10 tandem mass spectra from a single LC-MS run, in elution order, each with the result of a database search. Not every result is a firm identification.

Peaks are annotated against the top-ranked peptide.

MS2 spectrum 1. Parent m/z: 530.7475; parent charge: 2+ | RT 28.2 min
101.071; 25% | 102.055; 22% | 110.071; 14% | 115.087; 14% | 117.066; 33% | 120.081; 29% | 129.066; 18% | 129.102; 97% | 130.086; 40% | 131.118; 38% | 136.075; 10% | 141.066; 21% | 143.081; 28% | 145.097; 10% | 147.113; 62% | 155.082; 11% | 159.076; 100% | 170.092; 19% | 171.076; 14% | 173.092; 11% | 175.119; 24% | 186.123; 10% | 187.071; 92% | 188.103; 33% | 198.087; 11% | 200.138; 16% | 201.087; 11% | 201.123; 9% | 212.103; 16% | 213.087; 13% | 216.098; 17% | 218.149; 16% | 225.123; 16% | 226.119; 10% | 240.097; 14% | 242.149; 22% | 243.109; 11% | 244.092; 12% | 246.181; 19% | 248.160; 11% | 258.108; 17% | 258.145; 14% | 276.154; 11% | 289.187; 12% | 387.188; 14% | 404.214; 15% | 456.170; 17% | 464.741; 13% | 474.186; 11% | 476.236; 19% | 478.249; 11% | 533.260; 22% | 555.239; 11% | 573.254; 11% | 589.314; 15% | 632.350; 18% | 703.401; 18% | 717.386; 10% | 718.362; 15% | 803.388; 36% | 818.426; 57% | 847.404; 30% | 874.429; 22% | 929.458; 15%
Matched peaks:
129.102 → y1-H2O
130.086 → y1-NH3
147.113 → y1
159.076 → a2
187.071 → b2
200.138 → y2-H2O
201.123 → y2-NH3
218.149 → y2
240.097 → b3-H2O
243.109 → AGN internal
258.108 → b3
289.187 → y3
387.188 → y4-NH3
404.214 → y4
533.260 → y5
803.388 → y8
874.429 → y9
Best match: DAAGNVQ(+0.98)DAAK
Estimated confidence: 85%
Alternatives: DAAGN(+0.98)VQDAAK 15%
Same sequence; the site is what is uncertain.
Cleavages seen: 7 of 10
Neutral mass: 1059.480 Da

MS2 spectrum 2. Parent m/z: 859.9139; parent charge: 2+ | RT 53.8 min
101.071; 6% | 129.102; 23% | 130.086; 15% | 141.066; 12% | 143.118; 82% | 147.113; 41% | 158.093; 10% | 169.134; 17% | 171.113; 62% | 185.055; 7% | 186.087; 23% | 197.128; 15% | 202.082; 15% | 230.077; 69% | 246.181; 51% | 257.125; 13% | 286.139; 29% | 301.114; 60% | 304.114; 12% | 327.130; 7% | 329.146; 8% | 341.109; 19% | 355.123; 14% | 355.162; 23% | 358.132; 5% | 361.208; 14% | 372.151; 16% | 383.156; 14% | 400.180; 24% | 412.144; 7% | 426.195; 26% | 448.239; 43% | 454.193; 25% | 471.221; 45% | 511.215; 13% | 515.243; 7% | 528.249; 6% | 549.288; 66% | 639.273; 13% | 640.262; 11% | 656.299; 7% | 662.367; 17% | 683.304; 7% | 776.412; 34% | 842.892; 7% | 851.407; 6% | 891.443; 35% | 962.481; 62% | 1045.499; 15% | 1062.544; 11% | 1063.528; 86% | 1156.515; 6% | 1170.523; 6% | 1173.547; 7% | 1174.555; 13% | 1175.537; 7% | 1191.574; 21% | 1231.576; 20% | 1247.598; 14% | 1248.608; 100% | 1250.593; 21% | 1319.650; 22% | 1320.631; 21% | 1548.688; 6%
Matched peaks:
101.071 → immonium Q
129.102 → y1-H2O
130.086 → y1-NH3
143.118 → a2
147.113 → y1
158.093 → NA-CO internal
171.113 → b2
186.087 → NA internal
202.082 → DN-CO internal
230.077 → DN internal
246.181 → y2
257.125 → AGQ internal
286.139 → b3
301.114 → DNA internal
304.114 → TSD internal
329.146 → VDN internal
361.208 → y3
383.156 → b4-NH3
400.180 → b4
448.239 → y4
454.193 → b5-NH3
471.221 → b5
511.215 → b6-NH3
549.288 → y5
639.273 → b7-NH3
656.299 → b7
662.367 → y6
776.412 → y7
851.407 → prec-NH3^2
891.443 → y8
962.481 → y9
1063.528 → y10
1170.523 → b12
1174.555 → y11-NH3
1191.574 → y11
1231.576 → y12-NH3
1248.608 → y12
1319.650 → y13
Best match: AVDNAGQTAN(+0.98)NITSDVK
Estimated confidence: 95%
Alternatives: none
Cleavages seen: 15 of 16
Neutral mass: 1717.813 Da

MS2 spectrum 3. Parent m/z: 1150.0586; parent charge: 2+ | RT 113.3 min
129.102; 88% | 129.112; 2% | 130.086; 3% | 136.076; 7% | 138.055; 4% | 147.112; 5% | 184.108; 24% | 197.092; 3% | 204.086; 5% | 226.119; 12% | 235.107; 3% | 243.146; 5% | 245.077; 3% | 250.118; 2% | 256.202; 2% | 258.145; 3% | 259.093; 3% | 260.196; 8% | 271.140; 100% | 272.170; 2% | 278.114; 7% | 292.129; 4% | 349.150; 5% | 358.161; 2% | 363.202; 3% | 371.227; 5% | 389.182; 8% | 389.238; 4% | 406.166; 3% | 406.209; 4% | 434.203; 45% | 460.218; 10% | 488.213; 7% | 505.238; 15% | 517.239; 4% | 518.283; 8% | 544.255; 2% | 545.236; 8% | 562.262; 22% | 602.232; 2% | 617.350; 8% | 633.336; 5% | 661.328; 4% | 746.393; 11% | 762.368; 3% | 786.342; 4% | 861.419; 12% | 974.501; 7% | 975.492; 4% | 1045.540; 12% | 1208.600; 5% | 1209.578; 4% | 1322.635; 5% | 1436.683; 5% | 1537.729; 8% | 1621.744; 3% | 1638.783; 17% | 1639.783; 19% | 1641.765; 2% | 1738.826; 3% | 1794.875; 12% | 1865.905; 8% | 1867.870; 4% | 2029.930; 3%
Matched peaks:
129.102 → a1
130.086 → y1-NH3
136.076 → immonium Y
147.112 → y1
235.107 → YA internal
243.146 → a2
245.077 → DE internal
250.118 → NY-CO internal
258.145 → GVT internal
259.093 → EE internal
260.196 → y2
271.140 → b2
278.114 → NY internal
292.129 → YAG internal
349.150 → NYA internal
358.161 → LDE internal
371.227 → y3-H2O
389.238 → y3
406.209 → a3
434.203 → b3
488.213 → b4-NH3
505.238 → b4
518.283 → y4
544.255 → b5-H2O
545.236 → b5-NH3
562.262 → b5
617.350 → y5
633.336 → a6
661.328 → b6
746.393 → y6
762.368 → b7
861.419 → y7
974.501 → y8
1045.540 → y9
1208.600 → y10
1322.635 → y11
1436.683 → y12
1537.729 → y13
1621.744 → y14-NH3
1638.783 → y14
1639.783 → y14 M+1
1794.875 → y16
1865.905 → y17
Best match: (+57.02)-VNYAGVTTNNYALDEVEELK
Estimated confidence: 65%
Alternatives: something unlisted 35%
Neutral mass: 2298.103 Da

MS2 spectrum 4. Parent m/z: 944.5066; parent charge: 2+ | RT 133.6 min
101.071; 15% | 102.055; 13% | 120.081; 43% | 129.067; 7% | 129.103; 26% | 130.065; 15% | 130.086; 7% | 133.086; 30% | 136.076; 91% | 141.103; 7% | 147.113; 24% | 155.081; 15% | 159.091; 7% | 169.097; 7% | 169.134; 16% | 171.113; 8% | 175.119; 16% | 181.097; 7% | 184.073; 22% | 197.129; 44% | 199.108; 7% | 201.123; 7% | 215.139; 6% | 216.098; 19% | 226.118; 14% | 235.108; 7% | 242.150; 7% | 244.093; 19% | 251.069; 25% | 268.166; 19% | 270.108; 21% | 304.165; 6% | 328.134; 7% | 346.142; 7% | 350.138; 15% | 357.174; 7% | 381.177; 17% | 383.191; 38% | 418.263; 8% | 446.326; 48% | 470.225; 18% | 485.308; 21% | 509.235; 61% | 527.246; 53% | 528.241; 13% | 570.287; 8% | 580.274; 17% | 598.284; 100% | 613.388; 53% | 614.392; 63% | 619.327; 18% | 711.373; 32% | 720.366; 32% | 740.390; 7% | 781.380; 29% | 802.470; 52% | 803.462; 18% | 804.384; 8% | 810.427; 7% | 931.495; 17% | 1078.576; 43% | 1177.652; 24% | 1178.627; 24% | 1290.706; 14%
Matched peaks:
101.071 → GA-CO internal
102.055 → immonium E
120.081 → immonium F
129.067 → GA internal
129.103 → y1-H2O
130.086 → y1-NH3
147.113 → y1
169.134 → a2
171.113 → VA internal
197.129 → b2
201.123 → y2-NH3
215.139 → LT internal
216.098 → SGA internal
242.150 → GAL internal
244.093 → GAD internal
268.166 → b3
383.191 → b4
418.263 → y4
470.225 → b5
509.235 → b6-H2O
527.246 → b6
570.287 → a7
580.274 → b7-H2O
598.284 → b7
711.373 → b8
802.470 → y8
810.427 → b9
931.495 → y9
1078.576 → y10
1177.652 → y11
1290.706 → y12
Best match: (+26.02)-LGADSGALVFEPSSLTVAK
Estimated confidence: 90%
Alternatives: none
Cleavages seen: 12 of 18
Neutral mass: 1886.999 Da

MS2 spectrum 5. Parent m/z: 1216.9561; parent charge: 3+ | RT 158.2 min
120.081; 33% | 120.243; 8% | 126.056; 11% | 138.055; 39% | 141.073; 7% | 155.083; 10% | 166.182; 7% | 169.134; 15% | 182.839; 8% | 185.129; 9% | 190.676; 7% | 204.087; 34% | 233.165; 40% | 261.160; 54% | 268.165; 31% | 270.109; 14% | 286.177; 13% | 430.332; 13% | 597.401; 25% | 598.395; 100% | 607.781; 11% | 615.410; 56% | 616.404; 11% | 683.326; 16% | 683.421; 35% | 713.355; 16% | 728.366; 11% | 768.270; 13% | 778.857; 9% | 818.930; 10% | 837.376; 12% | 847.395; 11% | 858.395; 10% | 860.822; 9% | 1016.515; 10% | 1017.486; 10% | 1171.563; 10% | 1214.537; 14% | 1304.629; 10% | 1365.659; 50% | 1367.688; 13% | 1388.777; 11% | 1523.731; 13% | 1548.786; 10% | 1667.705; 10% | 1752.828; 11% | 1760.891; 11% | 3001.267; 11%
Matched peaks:
120.081 → immonium F
233.165 → a2
261.160 → b2
268.165 → LPG internal
270.109 → PGD internal
598.395 → y6
683.326 → y13^2
728.366 → b13-H2O^2
818.930 → y16^2
1365.659 → y13
Best match: LFLPGGLM(+15.99)DRDEINPVLNGTLPGDYGYDPLGLAK at M+2
Estimated confidence: 45%
Alternatives: LFLP(+15.99)GGLMDRDEINPVLNGTLPGDYGYDPLGLAK at M+2 10%; LFLPGGLM(+15.99)DRDEINPVLN(+0.98)GTLPGDYGYDPLGLAK at M+1 5%; something unlisted 40%
Neutral mass: 3647.846 Da (M+2 peak)

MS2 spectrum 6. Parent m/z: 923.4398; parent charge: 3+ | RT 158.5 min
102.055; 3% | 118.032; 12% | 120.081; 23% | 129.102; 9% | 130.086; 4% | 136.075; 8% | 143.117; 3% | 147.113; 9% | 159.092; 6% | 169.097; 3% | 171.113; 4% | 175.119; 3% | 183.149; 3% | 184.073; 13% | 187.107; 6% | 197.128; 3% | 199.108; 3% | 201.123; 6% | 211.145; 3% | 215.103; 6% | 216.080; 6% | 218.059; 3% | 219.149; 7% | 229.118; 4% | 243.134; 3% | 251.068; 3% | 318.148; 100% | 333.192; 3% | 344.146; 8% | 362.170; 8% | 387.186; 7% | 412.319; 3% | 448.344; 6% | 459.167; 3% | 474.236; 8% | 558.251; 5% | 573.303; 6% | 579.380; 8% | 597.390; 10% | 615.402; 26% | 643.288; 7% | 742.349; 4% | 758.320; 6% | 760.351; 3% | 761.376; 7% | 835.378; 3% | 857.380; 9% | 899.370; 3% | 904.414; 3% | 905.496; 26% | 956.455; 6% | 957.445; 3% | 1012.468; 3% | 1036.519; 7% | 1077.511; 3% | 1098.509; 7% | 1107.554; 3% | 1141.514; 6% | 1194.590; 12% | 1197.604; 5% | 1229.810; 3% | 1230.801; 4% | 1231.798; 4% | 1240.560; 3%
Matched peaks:
102.055 → immonium E
120.081 → immonium F
129.102 → y1-H2O
130.086 → y1-NH3
147.113 → y1
159.092 → immonium W
187.107 → a2
215.103 → b2
333.192 → y2
344.146 → VDE internal
474.236 → PTFQ internal
558.251 → b5
573.303 → PTFQV internal
835.378 → y14^2
857.380 → b8
905.496 → y7
956.455 → b9
Best match: VDVDEVEAVAAEC(+57.02)GISAM(+15.99)PTFQVWK at M+1
Estimated confidence: 80%
Alternatives: something unlisted 20%
Neutral mass: 2767.298 Da (M+1 peak)

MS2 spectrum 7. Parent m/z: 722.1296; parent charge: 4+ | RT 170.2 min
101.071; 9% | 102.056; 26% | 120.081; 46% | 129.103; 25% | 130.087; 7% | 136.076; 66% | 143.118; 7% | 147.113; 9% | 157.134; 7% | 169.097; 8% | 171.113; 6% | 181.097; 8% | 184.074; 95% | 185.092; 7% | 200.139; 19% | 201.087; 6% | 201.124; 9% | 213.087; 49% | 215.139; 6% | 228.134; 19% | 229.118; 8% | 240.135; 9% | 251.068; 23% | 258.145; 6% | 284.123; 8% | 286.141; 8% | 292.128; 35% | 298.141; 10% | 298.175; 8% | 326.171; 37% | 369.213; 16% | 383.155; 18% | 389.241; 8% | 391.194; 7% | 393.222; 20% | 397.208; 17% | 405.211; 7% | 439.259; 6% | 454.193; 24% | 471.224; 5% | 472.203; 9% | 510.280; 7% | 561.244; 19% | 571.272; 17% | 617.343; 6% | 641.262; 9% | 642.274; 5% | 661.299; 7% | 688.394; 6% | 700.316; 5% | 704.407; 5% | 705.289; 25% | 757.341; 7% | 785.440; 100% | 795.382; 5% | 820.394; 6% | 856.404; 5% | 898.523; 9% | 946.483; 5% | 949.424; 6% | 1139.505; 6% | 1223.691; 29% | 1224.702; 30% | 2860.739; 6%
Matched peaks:
101.071 → immonium Q
102.056 → a1
129.103 → y1-H2O
130.087 → y1-NH3
136.076 → immonium Y
147.113 → y1
258.145 → a3
286.141 → b3
298.141 → PAE internal
326.171 → PDI internal
383.155 → b4-H2O
389.241 → y3
391.194 → YQV internal
393.222 → y7^2
397.208 → PAEV internal
405.211 → IYQ internal
439.259 → PDIL internal
454.193 → b5-H2O
472.203 → b5
571.272 → b6
617.343 → y5
688.394 → y6
700.316 → b7
757.341 → b8
785.440 → y7
856.404 → b9
898.523 → y8
1223.691 → y11
1224.702 → y11 M+1
Best match: EGVDAVEGVEATIYQVPDILPAEVLEK at M+2
Estimated confidence: 98%
Alternatives: none
Cleavages seen: 13 of 26
Neutral mass: 2884.489 Da (M+2 peak)

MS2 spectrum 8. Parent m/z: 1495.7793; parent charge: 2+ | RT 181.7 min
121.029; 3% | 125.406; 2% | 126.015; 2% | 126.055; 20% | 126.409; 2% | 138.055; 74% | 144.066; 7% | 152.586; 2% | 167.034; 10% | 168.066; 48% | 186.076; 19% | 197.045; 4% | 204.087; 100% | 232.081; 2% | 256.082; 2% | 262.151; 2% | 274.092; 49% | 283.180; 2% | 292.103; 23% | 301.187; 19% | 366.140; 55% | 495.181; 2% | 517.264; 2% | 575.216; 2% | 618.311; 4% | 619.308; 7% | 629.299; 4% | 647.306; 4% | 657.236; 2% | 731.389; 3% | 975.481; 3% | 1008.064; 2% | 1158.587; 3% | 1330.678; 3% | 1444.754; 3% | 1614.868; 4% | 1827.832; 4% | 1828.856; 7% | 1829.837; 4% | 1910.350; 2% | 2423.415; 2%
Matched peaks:
301.187 → y3
517.264 → y5
618.311 → y6
619.308 → a6
629.299 → b6-H2O
647.306 → b6
731.389 → y7
1158.587 → y11
1330.678 → y13
Best match: IESM(+15.99)GLLSTAENLGLLTAAENLLTTDPGK at M+2
Estimated confidence: 85%
Alternatives: something unlisted 15%
Cleavages seen: 7 of 28
Neutral mass: 2989.544 Da (M+2 peak)

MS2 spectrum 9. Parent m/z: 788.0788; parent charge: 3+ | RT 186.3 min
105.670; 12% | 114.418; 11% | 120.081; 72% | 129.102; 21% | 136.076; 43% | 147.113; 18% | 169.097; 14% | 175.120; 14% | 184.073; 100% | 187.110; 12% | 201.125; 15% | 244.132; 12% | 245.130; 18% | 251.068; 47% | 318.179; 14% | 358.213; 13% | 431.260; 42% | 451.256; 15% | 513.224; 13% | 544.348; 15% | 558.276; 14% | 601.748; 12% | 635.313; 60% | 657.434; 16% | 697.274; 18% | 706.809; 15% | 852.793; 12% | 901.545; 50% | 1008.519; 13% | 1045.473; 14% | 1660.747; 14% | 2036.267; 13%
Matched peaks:
120.081 → immonium F
129.102 → y1-H2O
147.113 → y1
244.132 → y2-NH3
318.179 → y3
358.213 → PFL internal
431.260 → y4
544.348 → y5
558.276 → b5
657.434 → y6
901.545 → y8
1045.473 → b10
Best match: ELDSLLSDDGLSDVPFLILGNK at M+2
Estimated confidence: 90%
Alternatives: none
Cleavages seen: 8 of 21
Neutral mass: 2361.215 Da (M+2 peak)

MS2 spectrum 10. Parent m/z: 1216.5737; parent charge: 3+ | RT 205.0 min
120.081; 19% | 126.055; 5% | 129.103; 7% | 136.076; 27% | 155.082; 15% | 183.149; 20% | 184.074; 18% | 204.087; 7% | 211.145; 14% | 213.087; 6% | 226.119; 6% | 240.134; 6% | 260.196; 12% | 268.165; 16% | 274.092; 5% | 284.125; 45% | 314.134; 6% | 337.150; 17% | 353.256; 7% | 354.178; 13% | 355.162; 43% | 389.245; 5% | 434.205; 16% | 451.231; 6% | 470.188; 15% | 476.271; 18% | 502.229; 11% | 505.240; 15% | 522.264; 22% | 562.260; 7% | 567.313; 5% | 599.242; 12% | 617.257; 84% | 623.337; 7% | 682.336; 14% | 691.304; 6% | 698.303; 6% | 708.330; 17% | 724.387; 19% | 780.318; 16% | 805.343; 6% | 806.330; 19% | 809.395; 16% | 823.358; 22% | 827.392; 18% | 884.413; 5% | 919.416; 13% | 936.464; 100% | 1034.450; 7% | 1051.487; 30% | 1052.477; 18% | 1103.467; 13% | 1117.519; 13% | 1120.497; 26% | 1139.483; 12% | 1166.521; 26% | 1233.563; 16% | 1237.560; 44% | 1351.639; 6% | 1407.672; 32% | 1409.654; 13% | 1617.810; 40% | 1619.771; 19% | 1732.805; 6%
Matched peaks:
120.081 → immonium F
129.103 → y1-H2O
136.076 → immonium Y
155.082 → GP internal
183.149 → PL-CO internal
211.145 → PL internal
213.087 → DP internal
226.119 → GPA internal
240.134 → b2
260.196 → y2
268.165 → PLG internal
284.125 → PGE internal
314.134 → PDT internal
337.150 → b4-NH3
354.178 → b4
355.162 → PAGE internal
389.245 → y3
434.205 → b5-NH3
451.231 → b5
470.188 → PAGED internal
476.271 → y4
502.229 → PGEAF internal
505.240 → b6-NH3
522.264 → b6
562.260 → b7-NH3
567.313 → PLGLAD internal
617.257 → PGEAFD internal
623.337 → y5
691.304 → b8-NH3
708.330 → b8
724.387 → y6
805.343 → b9-H2O
806.330 → b9-NH3
809.395 → y15^2
823.358 → b9
919.416 → b10-NH3
936.464 → y8
1034.450 → b11-NH3
1051.487 → b11
1117.519 → y21^2
1120.497 → b12-H2O
1166.521 → y10
1233.563 → b13-H2O
1237.560 → y11
1407.672 → y13
1617.810 → y15
1732.805 → y16
Best match: (+26.02)-VNGGPAGEDLDSLYPGEAFDPLGLADDPDTFSELK
Estimated confidence: 65%
Alternatives: something unlisted 35%
Neutral mass: 3646.699 Da

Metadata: Biological source: Chlorella vulgaris. Digestion protease: trypsin. The peptide ions were fragmented by HCD; the mass spectrometer was Q Exactive.